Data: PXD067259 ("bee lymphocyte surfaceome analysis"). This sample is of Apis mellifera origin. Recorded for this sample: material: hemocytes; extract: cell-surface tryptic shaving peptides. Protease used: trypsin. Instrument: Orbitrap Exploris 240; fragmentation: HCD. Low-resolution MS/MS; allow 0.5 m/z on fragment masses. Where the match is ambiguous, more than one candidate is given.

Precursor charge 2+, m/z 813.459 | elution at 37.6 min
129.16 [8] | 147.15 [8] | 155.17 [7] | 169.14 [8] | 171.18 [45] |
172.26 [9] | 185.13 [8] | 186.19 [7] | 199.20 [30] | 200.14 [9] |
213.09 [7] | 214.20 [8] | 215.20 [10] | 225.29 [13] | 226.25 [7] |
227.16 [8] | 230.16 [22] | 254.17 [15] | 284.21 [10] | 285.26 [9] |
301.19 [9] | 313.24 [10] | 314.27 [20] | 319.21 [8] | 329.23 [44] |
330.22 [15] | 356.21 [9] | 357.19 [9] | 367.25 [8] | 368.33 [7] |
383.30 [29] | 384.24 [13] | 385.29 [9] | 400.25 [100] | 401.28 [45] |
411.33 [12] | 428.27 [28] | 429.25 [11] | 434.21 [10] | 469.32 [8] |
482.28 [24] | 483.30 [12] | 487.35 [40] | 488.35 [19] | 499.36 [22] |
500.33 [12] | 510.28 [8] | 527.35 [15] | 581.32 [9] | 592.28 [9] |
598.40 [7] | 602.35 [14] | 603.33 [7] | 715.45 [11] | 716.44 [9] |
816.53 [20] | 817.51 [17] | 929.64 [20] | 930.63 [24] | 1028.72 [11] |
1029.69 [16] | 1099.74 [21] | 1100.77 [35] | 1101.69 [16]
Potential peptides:
1. VVDNVAVLTLDSPGVK (0.99)
Mods: none; Elemental formula: C72H124N18O24; Share of listed intensity explained: 48%; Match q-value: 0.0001; Measured neutral mass: 1624.903 Da
Annotation:
y_1-H2O	129.16
y_1	147.15
a_2	171.18
b_2	199.20
b_3	314.27
y_4-NH3	383.30
y_4	400.25
b_4-NH3	411.33
b_4	428.27
b_4 13C	429.25
y_5-H2O	469.32
y_5	487.35
a_5	499.36
b_5-NH3	510.28
b_5	527.35
b_6-NH3	581.32
b_6	598.40
y_6	602.35
y_6 13C	603.33
y_7	715.45
y_8	816.53
y_9	929.64
y_10	1028.72
y_11	1099.74